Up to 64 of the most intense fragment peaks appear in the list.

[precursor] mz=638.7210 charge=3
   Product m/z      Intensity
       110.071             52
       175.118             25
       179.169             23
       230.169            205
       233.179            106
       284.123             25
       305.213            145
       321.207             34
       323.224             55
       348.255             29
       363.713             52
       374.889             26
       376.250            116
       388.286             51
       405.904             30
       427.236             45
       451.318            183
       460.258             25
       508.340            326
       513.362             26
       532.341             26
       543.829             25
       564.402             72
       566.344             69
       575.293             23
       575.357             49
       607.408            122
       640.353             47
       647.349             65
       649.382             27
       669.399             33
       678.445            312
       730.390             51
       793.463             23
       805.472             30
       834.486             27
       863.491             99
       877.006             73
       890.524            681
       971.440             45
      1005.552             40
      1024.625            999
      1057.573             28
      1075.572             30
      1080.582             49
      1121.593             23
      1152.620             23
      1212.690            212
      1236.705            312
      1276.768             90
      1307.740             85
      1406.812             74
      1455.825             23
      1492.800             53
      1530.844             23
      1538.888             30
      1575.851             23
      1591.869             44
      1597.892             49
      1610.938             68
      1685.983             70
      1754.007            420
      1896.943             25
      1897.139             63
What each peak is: [(451.32, "y1 +K[TMTpro]"), (508.34, "y2 +G"), (607.41, "y3 +V"), (678.45, "y4 +A"), (890.52, "y6 +PD"), (1005.55, "y7 +D"), (1538.89, "y9 +TK[TMTpro]"), (376.25, "b1 +[TMTpro]-A"), (1024.63, "b4 +TK[TMTpro]D"), (1236.71, "b6 +PD"), (1307.74, "b7 +A"), (1406.81, "b8 +V"), (348.26, "a1"), (284.12, "internal PDA"), (649.38, "internal TK[TMTpro]D"), (305.21, "whole tag")]
Sequence: [TMTpro]-ATK[TMTpro]DPDAVGK[TMTpro]
Conf.: almost certain, 99%
PTMs: a TMTpro tag on the N-terminus, a TMTpro tag on K3 and a TMTpro tag on K10 | Chemical formula: C66[13C]21H147N15[15N]6O25 | Calculated monoisotopic mass: 1913.1404 Da | Backbone bonds with an ion: 7 of 9 | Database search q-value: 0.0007 | Measured neutral mass: 1913.141 Da | Order taken from the database: T2-K3, P5-D6

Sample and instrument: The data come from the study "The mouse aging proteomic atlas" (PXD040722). Sampled organism(s): Mus musculus. Sample details: strain: C57BL/6J; genotype: wild type; mixed in run: ages 6, 15, 24 and 30 months. enzyme=trypsin. Which instrument? Orbitrap Fusion Lumos.